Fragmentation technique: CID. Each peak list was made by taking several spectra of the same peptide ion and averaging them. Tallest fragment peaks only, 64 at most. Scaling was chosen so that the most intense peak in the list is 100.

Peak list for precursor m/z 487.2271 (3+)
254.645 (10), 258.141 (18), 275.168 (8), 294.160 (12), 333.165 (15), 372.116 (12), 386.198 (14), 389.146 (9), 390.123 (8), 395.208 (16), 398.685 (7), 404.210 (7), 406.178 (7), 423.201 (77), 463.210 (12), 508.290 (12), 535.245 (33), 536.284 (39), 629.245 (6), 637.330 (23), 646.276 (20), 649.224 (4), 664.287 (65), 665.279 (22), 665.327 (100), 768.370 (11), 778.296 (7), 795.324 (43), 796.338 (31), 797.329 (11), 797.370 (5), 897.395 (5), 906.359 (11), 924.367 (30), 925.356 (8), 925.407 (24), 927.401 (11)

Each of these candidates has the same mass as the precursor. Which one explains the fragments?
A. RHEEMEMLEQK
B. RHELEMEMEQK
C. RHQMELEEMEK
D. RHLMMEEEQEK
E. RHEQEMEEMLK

Option: B; peptide: RHELEMEMEQK. b and y ions that find a matching peak: 4 for A, 14 for B, 2 for C, 3 for D and 3 for E.

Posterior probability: 99%
Ion assignments: 258.141 y2-NH3 | 275.168 y2 | 294.160 b2 | 333.165 b5++ | 372.116 internal-EME-H2O | 386.198 y3-H2O | 389.146 internal-MEQ | 390.123 internal-EME | 395.208 a3 | 398.685 b6++ | 404.210 y3 | 406.178 b3-NH3 | 423.201 b3 | 463.210 b7++ | 508.290 a4 | 535.245 y4 | 536.284 b4 | 637.330 a5 | 646.276 y5-H2O | 664.287 y5 | 665.279 y5 isotope | 665.327 b5 | 778.296 y6-NH3 | 795.324 y6 | 796.338 y6 isotope | 797.329 y6 2nd isotope | 906.359 y7-H2O | 924.367 y7 | 925.356 y7 isotope | 925.407 b7